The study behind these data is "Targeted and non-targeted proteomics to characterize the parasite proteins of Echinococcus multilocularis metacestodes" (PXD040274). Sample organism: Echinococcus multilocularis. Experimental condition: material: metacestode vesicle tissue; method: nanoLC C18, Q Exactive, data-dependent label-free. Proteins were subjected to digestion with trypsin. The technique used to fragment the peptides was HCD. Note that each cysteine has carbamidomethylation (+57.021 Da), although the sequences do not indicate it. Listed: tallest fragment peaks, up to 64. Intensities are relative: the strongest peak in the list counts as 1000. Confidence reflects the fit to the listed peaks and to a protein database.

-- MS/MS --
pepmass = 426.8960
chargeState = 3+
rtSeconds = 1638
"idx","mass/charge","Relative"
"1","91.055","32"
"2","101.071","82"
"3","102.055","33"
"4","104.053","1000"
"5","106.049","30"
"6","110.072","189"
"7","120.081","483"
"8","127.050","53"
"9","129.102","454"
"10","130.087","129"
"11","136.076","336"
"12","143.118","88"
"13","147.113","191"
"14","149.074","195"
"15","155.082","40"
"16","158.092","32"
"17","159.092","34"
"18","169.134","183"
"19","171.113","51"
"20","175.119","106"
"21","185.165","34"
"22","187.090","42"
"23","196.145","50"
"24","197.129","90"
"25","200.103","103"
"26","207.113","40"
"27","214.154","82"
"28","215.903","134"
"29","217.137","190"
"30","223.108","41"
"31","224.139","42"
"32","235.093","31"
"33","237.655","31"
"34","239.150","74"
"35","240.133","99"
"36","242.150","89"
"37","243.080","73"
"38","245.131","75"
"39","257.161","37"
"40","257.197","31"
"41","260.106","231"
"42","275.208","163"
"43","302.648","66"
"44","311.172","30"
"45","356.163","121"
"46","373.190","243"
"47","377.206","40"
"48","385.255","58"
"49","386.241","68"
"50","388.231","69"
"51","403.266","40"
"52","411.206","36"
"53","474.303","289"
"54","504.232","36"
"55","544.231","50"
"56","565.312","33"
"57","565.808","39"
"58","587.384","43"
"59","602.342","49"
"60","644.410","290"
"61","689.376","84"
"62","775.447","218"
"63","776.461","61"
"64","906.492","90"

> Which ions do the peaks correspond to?
147.113 [y1 +K]; 275.208 [y2 +K]; 403.266 [y3 +Q]; 474.303 [y4 +A]; 237.655 [y4(2+)]; 587.384 [y5 +I]; 644.410 [y6 +G]; 775.447 [y7 +M]; 388.231 [y7(2+)]; 906.492 [y8 +M]; 260.106 [b2 +MQ]; 373.190 [b3 +L]; 504.232 [b4 +M]; 129.102 [y1-H2O]; 130.087 [y1-NH3]; 257.197 [y2-H2O]; 385.255 [y3-H2O]; 386.241 [y3-NH3]; 565.808 [y10-NH3(2+)]; 243.080 [b2-NH3]; 356.163 [b3-NH3]; 143.118 [int(GI-CO)]; 171.113 [int(GI)]; 200.103 [int(AQ)]; 214.154 [int(QL-CO)]; 217.137 [int(LM-CO)]; 242.150 [int(QL)]; 245.131 [int(LM)]; 257.161 [int(QK)]; 101.071 [Imm-Q]; 104.053 [Imm-M]

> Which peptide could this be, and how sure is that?
MQLMMGIAQKK
Probability correct: 0.99